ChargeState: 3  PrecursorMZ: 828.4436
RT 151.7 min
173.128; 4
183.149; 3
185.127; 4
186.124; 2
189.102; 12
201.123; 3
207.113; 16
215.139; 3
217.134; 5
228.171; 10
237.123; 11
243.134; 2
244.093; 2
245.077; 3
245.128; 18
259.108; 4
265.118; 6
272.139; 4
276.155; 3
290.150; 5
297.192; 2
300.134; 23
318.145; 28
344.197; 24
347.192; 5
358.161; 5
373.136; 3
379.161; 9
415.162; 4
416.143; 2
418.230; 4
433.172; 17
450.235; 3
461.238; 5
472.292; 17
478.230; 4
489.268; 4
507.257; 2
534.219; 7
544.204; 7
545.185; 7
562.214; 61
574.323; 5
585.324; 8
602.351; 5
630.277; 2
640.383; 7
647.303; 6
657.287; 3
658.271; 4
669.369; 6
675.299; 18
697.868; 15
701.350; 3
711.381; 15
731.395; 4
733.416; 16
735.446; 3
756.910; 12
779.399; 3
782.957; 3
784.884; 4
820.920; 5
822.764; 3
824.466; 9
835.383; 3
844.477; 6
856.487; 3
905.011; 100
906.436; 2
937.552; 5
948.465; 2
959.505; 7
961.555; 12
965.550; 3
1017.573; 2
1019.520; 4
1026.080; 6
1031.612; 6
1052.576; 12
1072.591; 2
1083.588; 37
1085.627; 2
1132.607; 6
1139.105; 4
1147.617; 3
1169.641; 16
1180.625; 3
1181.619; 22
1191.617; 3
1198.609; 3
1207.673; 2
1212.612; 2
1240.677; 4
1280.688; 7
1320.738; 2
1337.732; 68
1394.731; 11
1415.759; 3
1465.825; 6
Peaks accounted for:
  276.155 y2
  347.192 y3
  418.230 y4
  489.268 y5
  602.351 y6
  731.395 y7
  844.477 y8
  959.505 y9
  1072.591 y10
  1169.641 y11
  585.324 y11 2+
  1240.677 y12
  1337.732 y13
  669.369 y13 2+
  1465.825 y14
  733.416 y14 2+
  782.957 y15 2+
  856.487 y16 2+
  905.011 y17 2+
  961.555 y18 2+
  1026.080 y19 2+
  1083.588 y20 2+
  1147.617 y21 2+
  318.145 b2
  433.172 b3
  562.214 b4
  675.299 b5
  1139.105 y21-NH3 2+
  300.134 b2-H2O
  415.162 b3-H2O
  416.143 b3-NH3
  544.204 b4-H2O
  545.185 b4-NH3
  657.287 b5-H2O
  658.271 b5-NH3
  290.150 a2
  534.219 a4
  647.303 a5
  822.764 precursor-NH3 3+
  185.127 int(LA)
  215.139 int(EI-CO)
  217.134 int(PF-CO)
  228.171 int(VK)
  243.134 int(EI)
  244.093 int(QD)
  245.077 int(DE)
  245.128 int(PF)
  297.192 int(KPA)
  344.197 int(PFV)
  358.161 int(DEI)
  373.136 int(QDE)
  472.292 int(PFVK)
  640.383 int(PFVKPA)
Peptide: [Acetyl]-FQDEIPFVKPAPIDLELAAAEK (tentative)
Neutral mass: 2482.309 Da

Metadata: Organism(s): Drosophila melanogaster. The sample: strain: S2R+; material: cells; silac mix: Hakai knockdown (heavy) vs lacZ control knockdown (light), forward. Proteins were subjected to digestion with trypsin. The instrument was Q Exactive Plus, and the fragmentation method was HCD.